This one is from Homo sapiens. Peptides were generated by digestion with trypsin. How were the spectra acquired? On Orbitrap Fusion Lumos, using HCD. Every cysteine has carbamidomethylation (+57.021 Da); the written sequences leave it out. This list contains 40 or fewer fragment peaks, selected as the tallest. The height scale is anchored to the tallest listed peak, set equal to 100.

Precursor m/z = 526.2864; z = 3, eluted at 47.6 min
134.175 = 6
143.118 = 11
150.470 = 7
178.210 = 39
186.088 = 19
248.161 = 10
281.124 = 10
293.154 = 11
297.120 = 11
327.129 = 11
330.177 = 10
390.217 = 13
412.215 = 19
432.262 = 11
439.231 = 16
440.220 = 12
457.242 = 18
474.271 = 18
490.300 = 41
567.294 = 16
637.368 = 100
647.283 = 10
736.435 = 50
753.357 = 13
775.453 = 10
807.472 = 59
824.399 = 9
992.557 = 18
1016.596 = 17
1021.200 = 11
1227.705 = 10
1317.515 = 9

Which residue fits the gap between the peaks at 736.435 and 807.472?
The two peaks differ by 71.037; this matches alanine (A), residue mass 71.037.

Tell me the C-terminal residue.
Lysine, i.e. K.

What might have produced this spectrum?
QGTGLQGQAVFK(gg)TK, 0.99

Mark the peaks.
186.088 is b2, 248.161 is y2, 327.129 is b4-NH3, 390.217 is FK(gg) internal, 439.231 is b5-H2O, 457.242 is b5, 490.300 is y3, 567.294 is b6-H2O, 637.368 is y4, 736.435 is y5, 753.357 is b8-NH3, 807.472 is y6, 824.399 is b9-NH3, 992.557 is y8

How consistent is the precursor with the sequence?
Since the calculated m/z is 526.2862, the error works out to +0.3 ppm.

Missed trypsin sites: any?
There are none.

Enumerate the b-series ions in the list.
b2 and b5.

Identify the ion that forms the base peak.
The signal at m/z 637.368 corresponds to y4, namely the last 4 residues (FKTK), charge 1+.